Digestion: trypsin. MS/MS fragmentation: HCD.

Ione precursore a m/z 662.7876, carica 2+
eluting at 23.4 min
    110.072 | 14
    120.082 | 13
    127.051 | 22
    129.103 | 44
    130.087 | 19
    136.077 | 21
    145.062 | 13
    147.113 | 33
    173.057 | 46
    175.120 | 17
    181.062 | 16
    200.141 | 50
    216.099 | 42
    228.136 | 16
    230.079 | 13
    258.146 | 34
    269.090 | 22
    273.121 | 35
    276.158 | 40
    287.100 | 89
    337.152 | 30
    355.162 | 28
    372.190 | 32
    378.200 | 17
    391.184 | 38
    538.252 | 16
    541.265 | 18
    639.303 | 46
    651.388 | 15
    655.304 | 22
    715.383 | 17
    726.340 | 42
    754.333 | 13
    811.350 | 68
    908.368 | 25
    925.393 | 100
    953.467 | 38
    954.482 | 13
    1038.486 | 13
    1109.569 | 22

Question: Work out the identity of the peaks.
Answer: 147.113 y1 +K, 276.158 y2 +E, 391.184 y3 +D, 538.252 y4 +F, 639.303 y5 +T, 754.333 y6 +D, 811.350 y7 +G, 925.393 y8 +N, 1038.486 y9 +I, 173.057 b2 +GD, 287.100 b3 +N, 129.103 y1-H2O, 130.087 y1-NH3, 258.146 y2-H2O, 908.368 y8-NH3, 269.090 b3-H2O, 145.062 a2, 200.141 int(NI-CO), 228.136 int(NI), 230.079 int(DN), 120.082 immonium F

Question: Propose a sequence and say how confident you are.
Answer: GDNINGDTFDEK
Confidence: 99%
Other possibilities: none
Apparently also in the isolation window: SQGVNIANYGSSK, 2+, precursor 662.83. Ions: 216.099 b2, 273.121 b3, 372.190 b4, 378.200 y4, 541.265 y5, 655.304 y6, 726.340 y7, 953.467 y9, 1109.569 y11